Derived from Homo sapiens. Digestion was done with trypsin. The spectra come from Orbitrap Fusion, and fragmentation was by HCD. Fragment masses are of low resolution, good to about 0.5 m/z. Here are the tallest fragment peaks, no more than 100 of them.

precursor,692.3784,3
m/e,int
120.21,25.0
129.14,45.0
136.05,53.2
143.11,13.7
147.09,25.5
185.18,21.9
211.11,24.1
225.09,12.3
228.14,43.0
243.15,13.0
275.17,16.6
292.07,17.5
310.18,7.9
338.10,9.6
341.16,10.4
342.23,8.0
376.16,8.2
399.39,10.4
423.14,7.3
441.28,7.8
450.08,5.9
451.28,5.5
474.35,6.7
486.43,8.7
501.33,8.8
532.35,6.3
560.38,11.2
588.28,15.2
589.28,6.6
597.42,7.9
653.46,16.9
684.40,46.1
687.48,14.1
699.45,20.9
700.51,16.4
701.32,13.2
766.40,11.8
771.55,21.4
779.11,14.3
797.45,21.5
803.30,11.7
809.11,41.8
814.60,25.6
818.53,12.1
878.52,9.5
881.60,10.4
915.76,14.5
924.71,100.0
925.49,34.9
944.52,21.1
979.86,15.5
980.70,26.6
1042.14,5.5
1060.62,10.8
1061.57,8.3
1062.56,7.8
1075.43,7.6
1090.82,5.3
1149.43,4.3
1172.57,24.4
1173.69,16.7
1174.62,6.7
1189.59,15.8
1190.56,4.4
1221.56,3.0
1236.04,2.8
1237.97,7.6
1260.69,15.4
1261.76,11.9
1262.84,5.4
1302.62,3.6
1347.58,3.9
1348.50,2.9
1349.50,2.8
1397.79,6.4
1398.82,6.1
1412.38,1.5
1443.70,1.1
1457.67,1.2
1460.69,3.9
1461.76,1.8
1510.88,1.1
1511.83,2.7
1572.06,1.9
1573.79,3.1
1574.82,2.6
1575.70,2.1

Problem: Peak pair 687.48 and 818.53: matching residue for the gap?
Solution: The observed gap, 131.05, agrees with the residue mass of methionine (M), 131.04.

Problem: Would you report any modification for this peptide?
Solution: No, nothing to report.

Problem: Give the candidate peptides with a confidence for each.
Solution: VQSSYLHSLLEMGELLKK (high, 99%)

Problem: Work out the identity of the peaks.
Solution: 924.71 = y16++, 136.05 = immonium Y, 129.14 = y1-H2O, 228.14 = b2, 147.09 = y1, 211.11 = b2-NH3, 797.45 = b7-H2O, 699.45 = y12++, 275.17 = y2, 1260.69 = y11, 779.11 = b14-H2O++, 687.48 = y6, 818.53 = y7, 1261.76 = y11 13C, 1060.62 = y9, 501.33 = y4, 1061.57 = y9 13C, 474.35 = y8++, 1397.79 = y12, 1398.82 = y12 13C, 1510.88 = y13

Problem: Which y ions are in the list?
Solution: y1, y2, y4, y6, y7, y8, y9, y11, y12, y13 and y16.

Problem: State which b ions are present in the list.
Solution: b2.